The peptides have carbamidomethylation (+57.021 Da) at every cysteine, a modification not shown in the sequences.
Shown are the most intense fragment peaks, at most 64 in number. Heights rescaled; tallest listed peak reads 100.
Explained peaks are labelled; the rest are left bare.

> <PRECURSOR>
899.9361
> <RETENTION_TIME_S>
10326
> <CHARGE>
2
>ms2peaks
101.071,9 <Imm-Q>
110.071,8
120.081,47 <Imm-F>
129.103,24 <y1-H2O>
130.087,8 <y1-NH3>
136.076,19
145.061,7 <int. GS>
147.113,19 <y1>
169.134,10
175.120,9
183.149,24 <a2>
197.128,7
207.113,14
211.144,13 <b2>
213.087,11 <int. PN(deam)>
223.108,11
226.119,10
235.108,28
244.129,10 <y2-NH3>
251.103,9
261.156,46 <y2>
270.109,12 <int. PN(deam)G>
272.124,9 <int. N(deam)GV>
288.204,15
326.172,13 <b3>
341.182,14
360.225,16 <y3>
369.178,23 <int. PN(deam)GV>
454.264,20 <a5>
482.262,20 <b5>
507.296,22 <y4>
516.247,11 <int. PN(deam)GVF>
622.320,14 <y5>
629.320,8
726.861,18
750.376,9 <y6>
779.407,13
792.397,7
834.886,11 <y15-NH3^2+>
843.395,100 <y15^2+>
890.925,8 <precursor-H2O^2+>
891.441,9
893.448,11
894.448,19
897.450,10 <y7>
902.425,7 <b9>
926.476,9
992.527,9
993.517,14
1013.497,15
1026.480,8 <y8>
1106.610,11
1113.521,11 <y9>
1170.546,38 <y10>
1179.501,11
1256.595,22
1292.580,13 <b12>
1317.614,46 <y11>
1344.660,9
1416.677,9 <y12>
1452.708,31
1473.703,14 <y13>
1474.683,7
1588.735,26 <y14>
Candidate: LPN(deam)GVFGSEFQDFVNK
Chance of being right: 0.99
PTMs: deamidation on N3 | Elemental formula: C83H119N19O26 | Theoretical neutral mass: 1797.8574 Da | Error: +0.2 ppm | Intensity explained: 65% | Cleavages seen: 15 of 15

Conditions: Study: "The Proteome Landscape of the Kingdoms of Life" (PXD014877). Experimental condition: organism: Gallus gallus; fraction: high-pH fraction 7. Protein cleavage by trypsin. Fragment spectra were generated by HCD and measured on Q Exactive.